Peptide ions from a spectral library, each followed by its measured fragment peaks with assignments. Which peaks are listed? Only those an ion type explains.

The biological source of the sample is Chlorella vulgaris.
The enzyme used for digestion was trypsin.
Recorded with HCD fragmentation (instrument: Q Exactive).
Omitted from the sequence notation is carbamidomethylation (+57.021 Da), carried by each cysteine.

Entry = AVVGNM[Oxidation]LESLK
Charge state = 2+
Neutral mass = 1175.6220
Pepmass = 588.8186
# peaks
[102.055] 0.10 imm E
[129.102] 0.56 y1-H2O
[130.086] 0.19 y1-NH3
[143.118] 1.00 a2
[147.113] 0.26 y1
[157.097] 0.07 int VG
[171.113] 0.68 b2
[171.149] 0.40 int VV-CO
[173.129] 0.06 int SL-CO
[199.144] 0.12 int VV
[201.123] 0.09 int SL
[242.185] 0.05 a3
[260.197] 0.10 y2
[270.181] 0.04 b3
[271.140] 0.04 int VGN
[319.106] 0.05 int GNM[Oxidation]
[347.229] 0.15 y3
[476.271] 0.11 y4
[503.764] 0.10 y9^2+
[736.387] 0.08 y6
[786.433] 0.08 y7-CH4SO
[843.455] 0.30 y8-CH4SO
[850.430] 0.07 y7
[907.454] 0.38 y8
[942.526] 0.25 y9-CH4SO
[1006.521] 0.21 y9
Assignment confidence: firm

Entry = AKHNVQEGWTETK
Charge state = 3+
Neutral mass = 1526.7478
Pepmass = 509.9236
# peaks
[101.071] 0.21 imm Q
[102.055] 0.29 imm E
[110.071] 0.34 imm H
[129.102] 1.00 y1-H2O
[130.086] 0.41 y1-NH3
[147.113] 0.50 y1
[159.092] 0.21 imm W
[183.113] 0.09 b2-NH3
[200.139] 0.14 b2
[230.150] 0.09 y2-H2O
[248.160] 0.46 y2
[359.193] 0.11 y3-H2O
[451.242] 0.11 b4
[478.250] 0.34 y4
[550.311] 0.10 b5
[721.356] 0.18 y6
[850.390] 0.15 y7
Assignment confidence: firm

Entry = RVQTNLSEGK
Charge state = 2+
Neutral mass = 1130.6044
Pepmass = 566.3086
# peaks
[101.071] 0.16 imm Q
[102.055] 0.22 imm E
[112.087] 0.04 imm R-NH3
[129.102] 1.00 y1-H2O
[130.086] 0.29 y1-NH3
[147.112] 0.39 y1
[186.124] 0.22 y2-H2O
[187.108] 0.12 y2-NH3
[204.134] 0.56 y2
[315.166] 0.14 y3-H2O
[333.177] 0.15 y3
[384.234] 0.07 b3
[420.209] 0.10 y4
[557.797] 0.15 prec-NH3^2+
[599.326] 0.22 b5
[684.415] 0.25 a6
[712.415] 0.23 b6
[781.427] 0.05 b7-H2O
[799.441] 0.13 b7
[928.481] 0.35 b8
[985.504] 0.09 b9
[986.499] 0.11 b9 iso1
Assignment confidence: firm

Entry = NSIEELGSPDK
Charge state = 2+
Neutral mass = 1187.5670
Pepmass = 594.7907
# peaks
[102.055] 0.05 imm E
[129.102] 0.08 y1-H2O
[130.086] 0.05 y1-NH3
[147.113] 0.15 y1
[173.128] 0.25 int SI-CO
[174.087] 0.54 a2
[183.112] 0.05 int SI-H2O
[184.072] 0.17 b2-H2O
[185.056] 0.03 b2-NH3
[185.092] 0.04 int SP
[201.123] 0.07 int SI
[202.082] 0.58 b2
[213.086] 0.10 int PD
[215.138] 0.08 int IE-CO
[231.097] 0.06 int EE-CO
[241.082] 0.03 int EE-H2O
[243.133] 0.09 int IE
[244.131] 0.03 y2-H2O
[259.092] 0.10 int EE
[262.140] 0.12 y2
[287.170] 0.03 a3
[297.155] 0.34 b3-H2O
[300.119] 0.02 int SPD
[315.166] 0.27 b3
[330.166] 0.04 int SIE
[341.182] 0.14 y3-H2O
[354.164] 0.04 int IEE-H2O
[359.192] 1.00 y3
[372.177] 0.09 int IEE
[426.199] 0.04 b4-H2O
[427.186] 0.02 b4-NH3
[444.208] 0.04 b4
[446.224] 0.23 y4
[485.235] 0.13 y5-H2O
[503.245] 0.43 y5
[598.315] 0.04 y6-H2O
[616.329] 0.37 y6
[727.361] 0.12 y7-H2O
[745.371] 0.33 y7
[856.402] 0.23 y8-H2O
[874.414] 0.82 y8
[987.498] 0.34 y9
[1074.526] 0.07 y10
Assignment confidence: firm